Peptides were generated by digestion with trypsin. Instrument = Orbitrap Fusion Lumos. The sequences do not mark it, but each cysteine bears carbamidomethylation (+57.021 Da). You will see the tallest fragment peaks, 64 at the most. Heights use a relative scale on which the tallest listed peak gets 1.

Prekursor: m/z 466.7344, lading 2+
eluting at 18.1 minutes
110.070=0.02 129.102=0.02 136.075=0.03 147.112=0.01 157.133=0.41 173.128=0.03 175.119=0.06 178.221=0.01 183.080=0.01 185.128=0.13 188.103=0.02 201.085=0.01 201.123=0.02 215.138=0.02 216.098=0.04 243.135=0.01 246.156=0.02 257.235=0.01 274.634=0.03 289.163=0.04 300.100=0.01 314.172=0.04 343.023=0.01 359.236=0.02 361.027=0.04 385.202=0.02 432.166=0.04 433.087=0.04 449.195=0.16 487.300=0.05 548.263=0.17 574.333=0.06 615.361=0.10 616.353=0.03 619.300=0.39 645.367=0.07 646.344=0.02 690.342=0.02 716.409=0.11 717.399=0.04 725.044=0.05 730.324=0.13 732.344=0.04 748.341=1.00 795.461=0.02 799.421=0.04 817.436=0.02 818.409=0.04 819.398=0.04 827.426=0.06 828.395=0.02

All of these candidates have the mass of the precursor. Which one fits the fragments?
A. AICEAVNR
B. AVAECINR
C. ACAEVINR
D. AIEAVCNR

Chosen: D (AIEAVCNR).

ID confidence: almost certain, 99%
Fragment assignments:
| m/z | ion |
|---|---|
| 157.133 | a2 |
| 175.119 | y1 |
| 185.128 | b2 |
| 215.138 | int IE-28 |
| 243.135 | int IE |
| 274.634 | y4(2+) |
| 289.163 | y2 |
| 314.172 | b3 |
| 432.166 | y3-17 |
| 449.195 | y3 |
| 548.263 | y4 |
| 619.300 | y5 |
| 730.324 | y6-18 |
| 748.341 | y6 |